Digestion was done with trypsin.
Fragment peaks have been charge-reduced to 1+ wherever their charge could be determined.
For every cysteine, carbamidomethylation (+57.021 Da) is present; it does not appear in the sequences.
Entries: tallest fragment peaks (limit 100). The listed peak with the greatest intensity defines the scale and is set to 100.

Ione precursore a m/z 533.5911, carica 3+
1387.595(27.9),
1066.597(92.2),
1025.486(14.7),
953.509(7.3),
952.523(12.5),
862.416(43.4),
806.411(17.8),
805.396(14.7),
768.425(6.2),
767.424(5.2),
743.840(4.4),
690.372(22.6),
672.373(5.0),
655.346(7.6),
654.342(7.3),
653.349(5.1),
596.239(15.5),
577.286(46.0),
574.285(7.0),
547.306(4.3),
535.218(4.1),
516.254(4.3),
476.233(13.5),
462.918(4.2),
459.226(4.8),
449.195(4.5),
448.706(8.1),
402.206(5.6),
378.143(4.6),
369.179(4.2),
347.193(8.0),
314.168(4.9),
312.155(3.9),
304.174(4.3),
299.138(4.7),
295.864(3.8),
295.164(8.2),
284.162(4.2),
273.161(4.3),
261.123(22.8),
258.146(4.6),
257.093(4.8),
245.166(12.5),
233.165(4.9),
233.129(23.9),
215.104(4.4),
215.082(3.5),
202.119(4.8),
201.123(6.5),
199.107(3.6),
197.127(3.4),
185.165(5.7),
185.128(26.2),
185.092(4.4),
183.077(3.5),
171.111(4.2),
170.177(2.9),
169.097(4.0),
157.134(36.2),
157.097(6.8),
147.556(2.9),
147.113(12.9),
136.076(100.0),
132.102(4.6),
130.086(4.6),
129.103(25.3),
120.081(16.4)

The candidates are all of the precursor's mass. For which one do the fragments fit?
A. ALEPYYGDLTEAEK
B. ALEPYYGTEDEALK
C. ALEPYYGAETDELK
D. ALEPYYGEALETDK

A - ALEPYYGDLTEAEK. Matched fragment ions of the b and y series: 11 for A, 7 for B, 7 for C and 7 for D.

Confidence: near certain, 99%
Explained peaks: 147.113 (y1), 347.193 (y3), 476.233 (y4), 577.286 (y5), 690.372 (y6), 805.396 (y7), 862.416 (y8), 1025.486 (y9), 185.128 (b2), 314.168 (b3), 574.285 (b5), 129.103 (y1-H2O), 130.086 (y1-NH3), 258.146 (y2-H2O), 157.134 (a2), 233.129 (internal PY-CO), 261.123 (internal PY), 596.239 (internal PYYGD), 136.076 (imm Y)